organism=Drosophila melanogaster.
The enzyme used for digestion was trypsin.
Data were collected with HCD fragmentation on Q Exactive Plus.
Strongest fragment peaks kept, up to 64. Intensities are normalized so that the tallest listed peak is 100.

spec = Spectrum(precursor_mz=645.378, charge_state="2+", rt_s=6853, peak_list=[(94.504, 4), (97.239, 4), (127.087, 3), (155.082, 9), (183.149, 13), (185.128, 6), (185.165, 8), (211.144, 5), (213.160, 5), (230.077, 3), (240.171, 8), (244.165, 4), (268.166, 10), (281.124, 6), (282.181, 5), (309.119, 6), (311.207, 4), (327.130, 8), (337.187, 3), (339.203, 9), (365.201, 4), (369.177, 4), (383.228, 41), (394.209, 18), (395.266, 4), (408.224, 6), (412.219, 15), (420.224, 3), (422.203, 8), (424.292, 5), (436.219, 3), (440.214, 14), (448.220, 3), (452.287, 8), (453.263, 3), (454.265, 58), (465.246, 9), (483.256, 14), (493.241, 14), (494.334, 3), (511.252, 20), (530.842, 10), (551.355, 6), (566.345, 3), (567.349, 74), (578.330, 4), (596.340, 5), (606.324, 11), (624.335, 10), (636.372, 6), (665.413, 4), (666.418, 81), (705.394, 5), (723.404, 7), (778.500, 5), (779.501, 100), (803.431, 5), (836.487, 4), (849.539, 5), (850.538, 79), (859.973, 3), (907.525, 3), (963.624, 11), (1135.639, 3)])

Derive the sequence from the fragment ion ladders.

Precursor neutral mass is 1288.741 Da (m/z 645.378, charge state 2+).

y ladder, starting at 19.018 for water plus a proton, read from the C-terminus:
y1 185.128: +166.110 = R(+10.01)
y3 383.228: +198.100 = possibly P + T (order not shown)
y4 454.265: +71.037 = A
y5 567.349: +113.084 = L/I
y6 666.418: +99.069 = V
y7 779.501: +113.083 = L/I
y8 850.538: +71.037 = A
y9 963.624: +113.086 = L/I
Subtracting the last y ion from MH+: 326.12 = possibly Y + Y

From the N-terminus, the b series, with one proton (1.007) as its origin:
b(n) 230.077: +229.070 = possibly D + N (order not shown)
b(n) 327.130: +97.053 = P
b(n) 440.214: +113.084 = L/I
b(n) 511.252: +71.038 = A
b(n) 624.335: +113.083 = L/I
b(n) 723.404: +99.069 = V
b(n) 836.487: +113.083 = L/I
b(n) 907.525: +71.038 = A
Spacing between the final b ion and MH+ minus water: 364.21 = a gap (residues unknown)

That gives <229.070>PLALVLA<198.100>R(+10); these steps do not settle the rest. Any L could be I.

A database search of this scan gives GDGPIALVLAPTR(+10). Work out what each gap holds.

- GDG: calculated 229.070, observed 229.070
- PT: calculated 198.100, observed 198.100
The whole peptide comes to 1288.738 Da, against 1288.741 measured.

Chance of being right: 99%
What each peak is: 127.087 int(GP-CO), 155.082 int(GP), 183.149 int(PI-CO), 185.128 y1, 185.165 int(LV-CO), 211.144 int(PI), 213.160 int(LV), 230.077 b3, 268.166 y2-H2O, 282.181 int(PIA), 309.119 b4-H2O, 327.130 b4, 339.203 int(GPIA), 383.228 y3, 395.266 int(PIAL), 412.219 a5, 422.203 b5-H2O, 440.214 b5, 454.265 y4, 483.256 a6, 493.241 b6-H2O, 494.334 int(PIALV), 511.252 b6, 530.842 y10 2+, 567.349 y5, 596.340 a7, 606.324 b7-H2O, 624.335 b7, 636.372 parent-H2O 2+, 666.418 y6, 705.394 b8-H2O, 723.404 b8, 779.501 y7, 836.487 b9, 850.538 y8, 907.525 b10, 963.624 y9